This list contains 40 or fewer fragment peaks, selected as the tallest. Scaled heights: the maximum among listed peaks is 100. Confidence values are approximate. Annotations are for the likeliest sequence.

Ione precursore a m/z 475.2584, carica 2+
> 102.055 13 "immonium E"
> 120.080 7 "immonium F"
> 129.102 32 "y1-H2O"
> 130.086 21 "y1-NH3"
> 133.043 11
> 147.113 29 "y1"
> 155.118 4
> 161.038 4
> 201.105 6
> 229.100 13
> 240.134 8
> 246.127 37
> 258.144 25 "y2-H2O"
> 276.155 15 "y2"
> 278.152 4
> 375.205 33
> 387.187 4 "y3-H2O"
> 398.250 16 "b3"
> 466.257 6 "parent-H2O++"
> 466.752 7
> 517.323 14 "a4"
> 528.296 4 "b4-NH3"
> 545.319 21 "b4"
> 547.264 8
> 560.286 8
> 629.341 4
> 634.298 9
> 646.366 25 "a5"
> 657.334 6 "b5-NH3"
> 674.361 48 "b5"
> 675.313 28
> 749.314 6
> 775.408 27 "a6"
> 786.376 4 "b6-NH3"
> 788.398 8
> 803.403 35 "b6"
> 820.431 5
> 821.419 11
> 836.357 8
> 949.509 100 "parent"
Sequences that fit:
- RLQFEEK 0.75
- QRLFEEK 0.20
More than one sequence is compatible with the scan.

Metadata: The proteins underwent trypsin digestion. Instrument used: Orbitrap Fusion Lumos.